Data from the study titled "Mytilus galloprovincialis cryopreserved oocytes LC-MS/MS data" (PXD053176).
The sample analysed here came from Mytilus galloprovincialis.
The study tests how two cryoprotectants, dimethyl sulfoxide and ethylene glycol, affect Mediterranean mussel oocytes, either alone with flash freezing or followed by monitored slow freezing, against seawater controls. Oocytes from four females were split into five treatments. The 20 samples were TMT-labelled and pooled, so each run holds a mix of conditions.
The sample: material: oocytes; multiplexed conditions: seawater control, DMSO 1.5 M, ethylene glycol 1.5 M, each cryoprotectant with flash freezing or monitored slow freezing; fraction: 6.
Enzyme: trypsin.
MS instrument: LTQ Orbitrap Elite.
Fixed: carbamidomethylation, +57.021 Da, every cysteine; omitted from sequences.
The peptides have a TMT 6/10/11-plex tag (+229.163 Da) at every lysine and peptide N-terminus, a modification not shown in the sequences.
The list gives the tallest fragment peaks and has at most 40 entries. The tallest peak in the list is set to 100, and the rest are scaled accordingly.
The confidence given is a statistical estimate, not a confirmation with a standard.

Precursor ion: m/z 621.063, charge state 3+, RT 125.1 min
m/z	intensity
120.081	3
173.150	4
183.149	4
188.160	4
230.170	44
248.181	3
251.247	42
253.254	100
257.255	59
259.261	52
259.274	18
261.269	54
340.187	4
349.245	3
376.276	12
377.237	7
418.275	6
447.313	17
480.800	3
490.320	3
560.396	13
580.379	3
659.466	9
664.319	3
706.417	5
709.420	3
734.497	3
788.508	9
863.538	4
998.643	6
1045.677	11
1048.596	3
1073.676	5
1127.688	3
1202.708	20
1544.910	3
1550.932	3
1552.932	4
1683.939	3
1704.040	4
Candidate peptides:
1. FKEPIEVLAK (99%)
Monoisotopic mass: 1860.1693 Da; Matched intensity: 31%; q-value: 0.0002; Protein: Structural maintenance of chromosome 4 (MGAL_10B012263, A0A8B6ED05); Protein positions: 148-157; Species: Mytilus galloprovincialis; Residues whose order the peaks leave open: none
Fragment assignments: 120.081 immonium F, 230.170 tag ion, 340.187 internal-EPI, 349.245 a1, 376.276 y1, 377.237 b1, 447.313 y2, 480.800 b4^2+, 560.396 y3, 659.466 y4, 734.497 b2, 788.508 y5, 863.538 b3, 998.643 y7, 1045.677 a5, 1073.676 b5, 1127.688 y8, 1202.708 b6